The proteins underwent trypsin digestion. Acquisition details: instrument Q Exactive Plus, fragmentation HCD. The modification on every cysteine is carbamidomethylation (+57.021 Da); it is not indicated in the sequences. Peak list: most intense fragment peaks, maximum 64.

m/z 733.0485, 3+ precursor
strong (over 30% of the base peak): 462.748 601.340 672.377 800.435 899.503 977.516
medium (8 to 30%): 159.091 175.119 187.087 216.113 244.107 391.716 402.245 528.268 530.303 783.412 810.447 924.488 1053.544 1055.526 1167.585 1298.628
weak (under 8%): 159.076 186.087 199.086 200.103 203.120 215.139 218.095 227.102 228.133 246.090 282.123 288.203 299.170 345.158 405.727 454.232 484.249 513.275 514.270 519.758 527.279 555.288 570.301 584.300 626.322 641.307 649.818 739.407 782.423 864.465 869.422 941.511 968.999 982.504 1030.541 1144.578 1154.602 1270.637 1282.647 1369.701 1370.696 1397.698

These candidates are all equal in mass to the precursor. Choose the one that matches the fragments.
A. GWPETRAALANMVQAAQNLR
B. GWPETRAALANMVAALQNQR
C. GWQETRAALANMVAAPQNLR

Answer: A, GWPETRAALANMVQAAQNLR.

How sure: 99%
Explained peaks: imm(W) (159.091); y_1 (175.119); internal AN (186.087); internal QA (200.103); a_2 (216.113); internal NM-CO (218.095); internal PE (227.102); internal VQ (228.133); b_2 (244.107); internal NM (246.090); y_2 (288.203); internal LAN (299.170); internal NMV (345.158); y_3 (402.245); internal PETR (484.249); y_4-NH3 (513.275); b_10²⁺ (527.279); y_4 (530.303); internal PETRA (555.288); b_11²⁺ (584.300); y_5 (601.340); internal PETRAA (626.322); b_12-NH3²⁺ (641.307); b_12²⁺ (649.818); y_6 (672.377); y_7-NH3 (783.412); y_7 (800.435); y_16²⁺ (864.465); b_8 (869.422); y_8 (899.503); y_18-NH3²⁺ (968.999); y_18²⁺ (977.516); b_9 (982.504); y_9 (1030.541); b_10 (1053.544); y_10 (1144.578); b_11 (1167.585); a_12 (1270.637); b_12 (1298.628); a_13 (1369.701); a_13 13C (1370.696); b_13 (1397.698)